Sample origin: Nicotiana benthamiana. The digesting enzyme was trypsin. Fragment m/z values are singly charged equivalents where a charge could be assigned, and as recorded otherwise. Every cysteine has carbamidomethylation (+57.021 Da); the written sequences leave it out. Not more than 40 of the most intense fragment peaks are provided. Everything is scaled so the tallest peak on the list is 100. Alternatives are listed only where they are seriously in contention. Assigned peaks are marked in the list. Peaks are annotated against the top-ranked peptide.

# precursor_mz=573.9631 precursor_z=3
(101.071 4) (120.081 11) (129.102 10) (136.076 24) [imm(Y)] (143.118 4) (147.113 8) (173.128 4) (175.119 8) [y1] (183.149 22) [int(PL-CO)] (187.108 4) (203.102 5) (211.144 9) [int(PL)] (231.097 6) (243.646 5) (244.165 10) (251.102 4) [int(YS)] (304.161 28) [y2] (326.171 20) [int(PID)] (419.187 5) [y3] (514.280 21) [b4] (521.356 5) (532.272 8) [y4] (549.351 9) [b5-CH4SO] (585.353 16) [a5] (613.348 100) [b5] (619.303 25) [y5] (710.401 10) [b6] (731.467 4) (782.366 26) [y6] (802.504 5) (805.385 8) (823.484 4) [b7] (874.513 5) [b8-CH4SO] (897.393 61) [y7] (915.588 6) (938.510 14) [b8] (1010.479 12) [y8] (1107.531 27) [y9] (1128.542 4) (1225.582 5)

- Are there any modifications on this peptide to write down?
  Yes. Reportable: oxidation on M1.

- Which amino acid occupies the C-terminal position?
  Arginine, written R.

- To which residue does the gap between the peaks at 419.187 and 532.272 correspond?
  The gap equals 113.085 and corresponds to leucine or isoleucine (L/I), which has a residue mass of 113.084.

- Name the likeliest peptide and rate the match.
  M[Oxidation]RPLVPIDYSIDER - 0.99

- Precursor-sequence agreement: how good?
  The calculated value is m/z 573.9627, and the resulting error is +0.8 ppm.

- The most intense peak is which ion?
  That peak, m/z 613.348, is b5: the first 5 residues (MRPLV), charge 1+.

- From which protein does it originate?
  RNA-binding protein 25 isoform X1 (LOC104227436, A0A1U7WDD0, Nicotiana sylvestris), residues 720 to 733; number of other genes with the same peptide: 2.

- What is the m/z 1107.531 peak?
  Ion y9 is the peak at m/z 1107.531: the last 9 residues (PIDYSIDER), charge 1+.